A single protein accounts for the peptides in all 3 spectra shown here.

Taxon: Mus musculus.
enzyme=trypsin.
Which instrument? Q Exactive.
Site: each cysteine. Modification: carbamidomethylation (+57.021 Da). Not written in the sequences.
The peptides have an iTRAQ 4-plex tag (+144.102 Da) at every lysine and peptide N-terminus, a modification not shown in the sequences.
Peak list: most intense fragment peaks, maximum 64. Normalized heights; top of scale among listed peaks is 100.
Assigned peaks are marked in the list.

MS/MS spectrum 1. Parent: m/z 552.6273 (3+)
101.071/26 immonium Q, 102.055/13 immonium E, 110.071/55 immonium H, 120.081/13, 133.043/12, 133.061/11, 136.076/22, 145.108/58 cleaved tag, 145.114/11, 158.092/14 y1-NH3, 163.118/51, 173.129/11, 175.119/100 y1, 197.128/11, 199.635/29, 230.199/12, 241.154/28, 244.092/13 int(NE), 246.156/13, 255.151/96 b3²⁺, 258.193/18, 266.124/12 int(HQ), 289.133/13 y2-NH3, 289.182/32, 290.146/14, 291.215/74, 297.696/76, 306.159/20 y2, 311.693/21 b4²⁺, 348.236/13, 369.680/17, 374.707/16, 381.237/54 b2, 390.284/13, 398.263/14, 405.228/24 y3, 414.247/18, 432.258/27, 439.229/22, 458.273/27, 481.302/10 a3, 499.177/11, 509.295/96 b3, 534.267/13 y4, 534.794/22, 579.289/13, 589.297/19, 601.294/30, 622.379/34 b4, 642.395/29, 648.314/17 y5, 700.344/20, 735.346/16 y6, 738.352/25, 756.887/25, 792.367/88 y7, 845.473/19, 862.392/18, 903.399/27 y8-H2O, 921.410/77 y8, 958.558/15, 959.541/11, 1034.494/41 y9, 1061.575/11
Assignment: VHQILEGSNEVMR
How sure: 99%

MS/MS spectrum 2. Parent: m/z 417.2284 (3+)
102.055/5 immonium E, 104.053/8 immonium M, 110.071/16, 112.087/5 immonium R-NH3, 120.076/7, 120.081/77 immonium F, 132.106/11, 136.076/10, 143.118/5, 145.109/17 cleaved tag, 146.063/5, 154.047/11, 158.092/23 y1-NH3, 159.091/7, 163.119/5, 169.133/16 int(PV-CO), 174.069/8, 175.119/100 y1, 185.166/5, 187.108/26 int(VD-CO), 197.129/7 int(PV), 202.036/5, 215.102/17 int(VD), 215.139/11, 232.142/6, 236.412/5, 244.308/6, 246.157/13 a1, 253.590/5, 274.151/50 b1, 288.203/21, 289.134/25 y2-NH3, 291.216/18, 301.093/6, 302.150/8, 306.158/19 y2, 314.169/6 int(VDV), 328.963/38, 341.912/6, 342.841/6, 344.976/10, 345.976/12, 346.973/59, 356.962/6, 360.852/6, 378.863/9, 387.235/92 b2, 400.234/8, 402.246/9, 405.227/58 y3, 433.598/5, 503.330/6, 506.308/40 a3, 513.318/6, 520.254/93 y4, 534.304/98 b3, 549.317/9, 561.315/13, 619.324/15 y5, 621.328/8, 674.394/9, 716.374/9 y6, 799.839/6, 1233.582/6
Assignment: ELFPVDVMR
How sure: 99%

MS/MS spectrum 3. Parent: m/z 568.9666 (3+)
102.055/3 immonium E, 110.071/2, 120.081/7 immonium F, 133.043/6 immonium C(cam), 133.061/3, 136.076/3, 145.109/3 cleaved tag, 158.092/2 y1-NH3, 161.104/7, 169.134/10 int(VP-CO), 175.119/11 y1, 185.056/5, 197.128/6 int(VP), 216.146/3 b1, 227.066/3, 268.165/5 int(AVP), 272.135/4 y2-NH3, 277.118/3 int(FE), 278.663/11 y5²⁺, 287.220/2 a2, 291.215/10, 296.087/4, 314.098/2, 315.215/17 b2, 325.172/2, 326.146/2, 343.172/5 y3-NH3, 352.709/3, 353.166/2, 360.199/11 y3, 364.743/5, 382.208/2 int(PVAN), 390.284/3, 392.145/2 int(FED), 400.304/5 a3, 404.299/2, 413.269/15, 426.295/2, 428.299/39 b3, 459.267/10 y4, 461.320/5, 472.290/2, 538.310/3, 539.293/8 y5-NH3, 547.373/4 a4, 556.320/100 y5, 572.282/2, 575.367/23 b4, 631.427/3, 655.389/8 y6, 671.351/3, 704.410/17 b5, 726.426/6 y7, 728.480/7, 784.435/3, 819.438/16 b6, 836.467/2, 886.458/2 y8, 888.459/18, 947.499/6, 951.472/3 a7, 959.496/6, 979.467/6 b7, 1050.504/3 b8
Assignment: AVIFEDCAVPVANR
How sure: 99%

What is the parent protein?
Isobutyryl-CoA dehydrogenase, mitochondrial (Acad8, Q9D7B6).

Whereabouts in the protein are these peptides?
ELFPVDVMR (69-77), AVIFEDCAVPVANR (243-256), VHQILEGSNEVMR (391-403).

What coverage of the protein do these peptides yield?
The peptides include 36 of the 413 residues of the protein (9%).